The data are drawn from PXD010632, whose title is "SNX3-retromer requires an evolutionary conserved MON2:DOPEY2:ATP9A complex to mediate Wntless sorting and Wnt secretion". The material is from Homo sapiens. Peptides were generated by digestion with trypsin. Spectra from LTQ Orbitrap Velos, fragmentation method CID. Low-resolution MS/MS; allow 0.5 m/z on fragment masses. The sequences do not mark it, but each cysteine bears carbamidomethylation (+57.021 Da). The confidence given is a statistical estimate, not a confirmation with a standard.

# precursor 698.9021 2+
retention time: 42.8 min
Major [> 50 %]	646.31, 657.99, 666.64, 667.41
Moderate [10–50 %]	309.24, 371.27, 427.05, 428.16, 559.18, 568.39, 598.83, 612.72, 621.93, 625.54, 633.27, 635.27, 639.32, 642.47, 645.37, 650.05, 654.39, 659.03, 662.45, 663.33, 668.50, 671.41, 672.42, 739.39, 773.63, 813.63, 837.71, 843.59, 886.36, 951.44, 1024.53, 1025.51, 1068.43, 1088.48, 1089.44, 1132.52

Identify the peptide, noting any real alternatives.
K(+8)QM(ox)VIDVLHPGK(+8) (0.99)

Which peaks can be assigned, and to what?
309.24 (y3) | 559.18 (y5) | 621.93 (b11^2+ or y11-18^2+) | 657.99 (y6) | 659.03 (y6 isotope) | 739.39 (b6) | 886.36 (y8) | 951.44 (b8) | 1088.48 (b9) | 1089.44 (b9 isotope) | 1132.52 (y10)